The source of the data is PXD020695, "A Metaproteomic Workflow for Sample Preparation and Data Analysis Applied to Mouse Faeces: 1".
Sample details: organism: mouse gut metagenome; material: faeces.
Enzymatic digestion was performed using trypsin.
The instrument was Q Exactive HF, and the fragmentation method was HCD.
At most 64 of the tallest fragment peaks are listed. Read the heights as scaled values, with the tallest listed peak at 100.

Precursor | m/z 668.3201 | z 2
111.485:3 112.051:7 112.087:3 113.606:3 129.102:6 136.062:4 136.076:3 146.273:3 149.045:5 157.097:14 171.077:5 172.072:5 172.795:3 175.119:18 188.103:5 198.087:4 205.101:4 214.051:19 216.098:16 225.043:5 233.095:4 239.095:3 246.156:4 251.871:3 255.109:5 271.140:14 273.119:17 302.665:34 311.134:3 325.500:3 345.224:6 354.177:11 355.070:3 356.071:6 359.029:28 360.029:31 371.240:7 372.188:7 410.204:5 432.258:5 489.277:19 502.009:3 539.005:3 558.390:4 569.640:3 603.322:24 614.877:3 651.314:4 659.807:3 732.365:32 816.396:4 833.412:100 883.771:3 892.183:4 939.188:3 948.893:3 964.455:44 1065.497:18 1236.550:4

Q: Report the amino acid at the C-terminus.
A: Arginine (R)

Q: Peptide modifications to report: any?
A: No, none.

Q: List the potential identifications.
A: {"VGNTMTENGSVAR": "confident"}

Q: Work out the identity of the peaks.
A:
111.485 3 ?
112.051 7 ?
112.087 3 immonium R-NH3
113.606 3 ?
129.102 6 a2
136.062 4 ?
136.076 3 ?
146.273 3 ?
149.045 5 ?
157.097 14 b2
171.077 5 ?
172.072 5 int(GN)
172.795 3 ?
175.119 18 y1
188.103 5 int(NT-CO)
198.087 4 int(NT-H2O)
205.101 4 int(TM-CO)
214.051 19 ?
216.098 16 int(NT)
225.043 5 ?
233.095 4 int(TM)
239.095 3 ?
246.156 4 y2
251.871 3 ?
255.109 5 int(GNT-H2O)
271.140 14 b3
273.119 17 int(GNT)
302.665 34 ?
311.134 3 ?
325.500 3 ?
345.224 6 y3
354.177 11 b4-H2O
355.070 3 ?
356.071 6 ?
359.029 28 ?
360.029 31 ?
371.240 7 ?
372.188 7 b4
410.204 5 ?
432.258 5 y4
489.277 19 y5
502.009 3 ?
539.005 3 ?
558.390 4 ?
569.640 3 ?
603.322 24 y6
614.877 3 ?
651.314 4 ?
659.807 3 prec-NH3^2
732.365 32 y7
816.396 4 ?
833.412 100 y8
883.771 3 ?
892.183 4 ?
939.188 3 ?
948.893 3 ?
964.455 44 y9
1065.497 18 y10
1236.550 4 ?

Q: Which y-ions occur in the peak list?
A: y1, y2, y3, y4, y5, y6, y7, y8, y9 and y10.

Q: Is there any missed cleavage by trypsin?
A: None.

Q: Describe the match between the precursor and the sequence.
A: Compared with the calculated m/z (668.3197), the error amounts to +0.6 ppm.